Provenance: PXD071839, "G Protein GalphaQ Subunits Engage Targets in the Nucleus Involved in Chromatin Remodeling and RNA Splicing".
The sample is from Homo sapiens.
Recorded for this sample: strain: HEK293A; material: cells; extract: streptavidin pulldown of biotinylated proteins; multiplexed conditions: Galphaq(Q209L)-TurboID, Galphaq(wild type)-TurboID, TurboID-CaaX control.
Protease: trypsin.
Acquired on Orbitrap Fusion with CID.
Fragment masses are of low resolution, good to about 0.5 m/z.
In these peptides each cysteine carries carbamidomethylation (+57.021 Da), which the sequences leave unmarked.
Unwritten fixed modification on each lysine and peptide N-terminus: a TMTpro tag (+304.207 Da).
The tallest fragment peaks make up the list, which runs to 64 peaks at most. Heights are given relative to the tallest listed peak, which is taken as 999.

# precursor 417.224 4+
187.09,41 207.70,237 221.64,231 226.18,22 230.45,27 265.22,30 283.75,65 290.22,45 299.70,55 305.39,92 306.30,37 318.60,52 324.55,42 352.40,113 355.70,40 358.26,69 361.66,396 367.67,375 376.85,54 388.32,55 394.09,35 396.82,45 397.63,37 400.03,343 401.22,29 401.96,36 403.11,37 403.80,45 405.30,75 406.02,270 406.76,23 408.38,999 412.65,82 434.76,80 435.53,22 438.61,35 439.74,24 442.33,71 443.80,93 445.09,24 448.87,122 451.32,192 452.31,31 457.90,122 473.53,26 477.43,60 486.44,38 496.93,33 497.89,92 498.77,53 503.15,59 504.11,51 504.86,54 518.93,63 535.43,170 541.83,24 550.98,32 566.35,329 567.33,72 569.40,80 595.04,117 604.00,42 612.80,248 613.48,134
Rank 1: HSTFHGEDK
Reliability: firm
Mods: only the fixed ones | Formula: C61[13C]14H114N16[15N]4O22 | Calculated monoisotopic mass: 1664.8768 Da | Matched intensity: 31% | Bonds covered: 4 of 8 | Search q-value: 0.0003 | Source protein: Stromal interaction molecule 1 (STIM1, Q13586)
Fragment ions:
* 221.64 = b1²⁺
* 367.67 = b7³⁺ or y4-H2O²⁺
* 406.02 = b8³⁺
* 442.33 = b1
* 448.87 = b5-H2O²⁺
* 451.32 = y1
* 452.31 = y1 iso1
* 457.90 = b5²⁺
* 566.35 = y2
* 567.33 = y2 iso1
* 612.80 = y8²⁺